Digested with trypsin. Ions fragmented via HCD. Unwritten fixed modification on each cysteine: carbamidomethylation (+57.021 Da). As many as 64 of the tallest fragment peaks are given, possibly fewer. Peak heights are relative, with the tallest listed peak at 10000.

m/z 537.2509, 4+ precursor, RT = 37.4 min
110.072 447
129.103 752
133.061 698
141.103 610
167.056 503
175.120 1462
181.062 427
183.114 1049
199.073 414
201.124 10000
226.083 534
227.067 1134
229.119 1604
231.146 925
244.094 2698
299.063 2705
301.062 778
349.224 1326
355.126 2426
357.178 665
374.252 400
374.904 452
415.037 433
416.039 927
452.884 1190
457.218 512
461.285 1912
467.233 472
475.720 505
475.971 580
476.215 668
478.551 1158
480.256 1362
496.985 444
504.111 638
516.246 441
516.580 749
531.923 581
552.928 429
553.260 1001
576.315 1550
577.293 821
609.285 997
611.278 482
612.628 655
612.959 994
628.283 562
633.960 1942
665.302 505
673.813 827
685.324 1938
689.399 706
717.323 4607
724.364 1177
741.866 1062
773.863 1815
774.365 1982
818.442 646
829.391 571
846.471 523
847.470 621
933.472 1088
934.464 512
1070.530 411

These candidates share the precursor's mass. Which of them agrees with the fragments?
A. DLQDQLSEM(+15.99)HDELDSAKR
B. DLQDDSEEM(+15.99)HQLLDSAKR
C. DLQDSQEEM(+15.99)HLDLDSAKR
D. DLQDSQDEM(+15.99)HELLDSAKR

The answer is A, DLQDQLSEM(+15.99)HDELDSAKR.

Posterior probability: 0.99
Assigned peaks:
ion	m/z
a2+	201.124
y12++	717.323
internal QD	244.094
y13++ iso1	774.365
y12-CH4SO++	685.324
y4+	461.285
y13++	773.863
b2+	229.119
y5+	576.315
y1+	175.120
y12+++	478.551
y8+	933.472
y13-CH4SO++	741.866
y10++	609.285
y4++	231.146
y11++	673.813
y13+++ iso1	516.580
y6+	689.399
b3+	357.178
y7+	818.442
y8++	467.233
Imm-H	110.072
y13+++	516.246
y9+	1070.530
y3+	374.252